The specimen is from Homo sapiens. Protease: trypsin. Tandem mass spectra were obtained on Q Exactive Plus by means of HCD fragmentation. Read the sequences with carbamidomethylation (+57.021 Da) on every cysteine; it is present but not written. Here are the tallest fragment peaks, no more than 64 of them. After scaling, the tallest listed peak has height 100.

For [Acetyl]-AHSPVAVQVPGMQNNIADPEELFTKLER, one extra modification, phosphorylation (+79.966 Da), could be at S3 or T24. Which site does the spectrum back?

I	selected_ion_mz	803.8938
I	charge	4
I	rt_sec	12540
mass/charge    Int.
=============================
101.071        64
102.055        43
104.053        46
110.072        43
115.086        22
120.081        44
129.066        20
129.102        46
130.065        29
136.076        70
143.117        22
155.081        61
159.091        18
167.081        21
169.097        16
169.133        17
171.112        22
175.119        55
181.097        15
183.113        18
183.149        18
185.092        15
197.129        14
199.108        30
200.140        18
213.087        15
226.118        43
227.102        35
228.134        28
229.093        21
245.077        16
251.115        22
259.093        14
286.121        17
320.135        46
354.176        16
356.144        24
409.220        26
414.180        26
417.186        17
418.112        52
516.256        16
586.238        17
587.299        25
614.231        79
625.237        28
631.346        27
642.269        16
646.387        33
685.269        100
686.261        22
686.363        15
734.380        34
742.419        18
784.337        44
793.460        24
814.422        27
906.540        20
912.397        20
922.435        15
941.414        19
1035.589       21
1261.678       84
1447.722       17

With the modification at S3, the peptide reads [Acetyl]-AHS[Phospho]PVAVQVPGMQNNIADPEELFTKLER. Fits S3, not T24: b(5) at 614.231, b(6) at 685.269 and y(10) at 1261.678.

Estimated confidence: secure
Matched peaks:
175.119	y(1)
646.387	y(5)
793.460	y(6)
906.540	y(7)
1035.589	y(8)
1261.678	y(10)
631.346	y(10)^2
251.115	b(2)
418.112	b(3)
614.231	b(5)
685.269	b(6)
784.337	b(7)
912.397	b(8)
320.135	b(3)-H3PO4
417.186	b(4)-H3PO4
516.256	b(5)-H3PO4
587.299	b(6)-H3PO4
686.363	b(7)-H3PO4
814.422	b(8)-H3PO4
586.238	a(5)
143.117	internal VA-CO
155.081	internal PG
169.133	internal PV-CO
171.112	internal VA
185.092	internal DP-CO
197.129	internal PV
199.108	internal PE-CO
200.140	internal VQ-CO
213.087	internal DP
227.102	internal PE
228.134	internal VQ
229.093	internal NN
259.093	internal EE
286.121	internal PGM
356.144	internal PEE
414.180	internal PGMQ
642.269	internal PGMQNN
101.071	immonium Q
102.055	immonium E
104.053	immonium M
110.072	immonium H
120.081	immonium F